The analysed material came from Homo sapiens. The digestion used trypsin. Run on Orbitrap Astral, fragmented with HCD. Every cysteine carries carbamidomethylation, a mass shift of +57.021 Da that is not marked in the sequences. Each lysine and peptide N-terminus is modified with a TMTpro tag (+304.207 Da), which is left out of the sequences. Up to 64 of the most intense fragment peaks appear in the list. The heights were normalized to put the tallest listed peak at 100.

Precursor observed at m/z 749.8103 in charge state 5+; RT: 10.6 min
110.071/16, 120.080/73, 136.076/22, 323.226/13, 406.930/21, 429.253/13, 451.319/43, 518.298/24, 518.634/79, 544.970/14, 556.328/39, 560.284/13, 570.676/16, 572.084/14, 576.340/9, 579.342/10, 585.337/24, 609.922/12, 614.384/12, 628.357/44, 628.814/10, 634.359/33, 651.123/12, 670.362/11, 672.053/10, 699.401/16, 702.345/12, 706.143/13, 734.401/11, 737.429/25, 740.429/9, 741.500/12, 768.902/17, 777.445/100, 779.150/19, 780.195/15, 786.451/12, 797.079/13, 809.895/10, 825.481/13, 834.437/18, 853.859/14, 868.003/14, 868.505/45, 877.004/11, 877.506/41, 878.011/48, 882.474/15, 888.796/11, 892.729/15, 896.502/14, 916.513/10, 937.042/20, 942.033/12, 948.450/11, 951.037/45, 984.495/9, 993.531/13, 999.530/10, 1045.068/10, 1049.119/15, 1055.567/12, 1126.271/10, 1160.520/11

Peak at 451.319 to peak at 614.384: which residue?
The gap is 163.065, which matches tyrosine (Y), residue mass 163.063.

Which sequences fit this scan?
* RKPVEGYDISFLITNFHTEQM(+15.99)YK	confident, 99%

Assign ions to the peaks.
777.445 b8++ | 518.634 b8+++ | 120.080 imm F | 878.011 b10++ isotope | 868.505 b10-H2O++ | 951.037 b11++ | 451.319 y1+ | 877.506 b10++ | 556.328 b9+++ | 634.359 b11+++ | 585.337 b10+++ | 136.076 imm Y | 406.930 b5+++ | 110.071 imm H | 825.481 b9-NH3++ | 560.284 y6++ | 1055.567 y6-CH4SO+ | 702.345 y8++ | 942.033 b11-H2O++ | 614.384 y2+ | 672.053 b12+++ | 809.895 y10++ | 628.814 y7++

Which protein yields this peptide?
Actin-related protein 2/3 complex subunit 4 (ARPC4, P59998), residues 106 to 128.

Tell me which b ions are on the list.
b5, b8, b9, b10, b11 and b12.

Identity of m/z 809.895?
For m/z 809.895, the assignment is y10++: the last 10 residues (TNFHTEQMYK), charge 2+.